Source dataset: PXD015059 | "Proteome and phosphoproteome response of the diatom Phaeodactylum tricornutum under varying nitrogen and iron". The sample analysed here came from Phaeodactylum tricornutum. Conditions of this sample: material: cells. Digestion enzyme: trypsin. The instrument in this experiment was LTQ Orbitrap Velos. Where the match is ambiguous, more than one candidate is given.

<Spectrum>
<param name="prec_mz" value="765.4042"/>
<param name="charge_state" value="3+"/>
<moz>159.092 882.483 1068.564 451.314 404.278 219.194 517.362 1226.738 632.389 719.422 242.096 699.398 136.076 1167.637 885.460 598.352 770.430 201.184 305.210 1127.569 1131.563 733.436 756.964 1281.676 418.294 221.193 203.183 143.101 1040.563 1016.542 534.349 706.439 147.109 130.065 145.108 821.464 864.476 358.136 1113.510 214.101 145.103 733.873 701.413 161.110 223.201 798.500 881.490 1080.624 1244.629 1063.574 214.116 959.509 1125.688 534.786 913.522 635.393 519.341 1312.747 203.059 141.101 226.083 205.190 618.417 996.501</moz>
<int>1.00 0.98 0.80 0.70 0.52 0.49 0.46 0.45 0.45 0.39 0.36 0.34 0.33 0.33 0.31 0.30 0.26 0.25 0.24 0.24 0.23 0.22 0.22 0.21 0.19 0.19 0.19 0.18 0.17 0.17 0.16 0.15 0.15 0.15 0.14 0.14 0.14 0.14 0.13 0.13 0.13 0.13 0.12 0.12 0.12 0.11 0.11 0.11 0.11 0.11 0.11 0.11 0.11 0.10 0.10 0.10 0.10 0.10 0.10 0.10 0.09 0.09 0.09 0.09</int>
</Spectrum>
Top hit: (+304.21)-VLN(+0.98)SYWVNQDATM(+15.99)K(+304.21)
Confidence: confident, 99%
Close rivals: none in contention
Mods: an iTRAQ 8-plex tag on the N-terminus, deamidation on N3, oxidation on M13 and an iTRAQ 8-plex tag on K14
Theoretical neutral mass: 2293.1874 Da
Mass error: +1.5 ppm
Explained intensity: 60%
Cleavages seen: 13 of 13
Source protein: Ribosomal protein L15 (PHATR_25714, B5Y502)
Protein positions: 115-128
Observed mass: 2293.191 Da
Order not fixed by the main ion series: none
Peak labels: immonium Y 136.076 | immonium W 159.092 | internal-VN 214.116 | tag ion 305.210 | internal-NQD 358.136 | b1 404.278 | y1 451.314 | b2 517.362 | y2-CH4SO 534.349 | y2 598.352 | b3 632.389 | y3 699.398 | b4-H2O 701.413 | y4-CH4SO 706.439 | b4 719.422 | y4 770.430 | y5-CH4SO 821.464 | b5-H2O 864.476 | b5 882.483 | y5 885.460 | y6-NH3 996.501 | a6 1040.563 | b6 1068.564 | y7 1127.569 | b7 1167.637 | b8 1281.676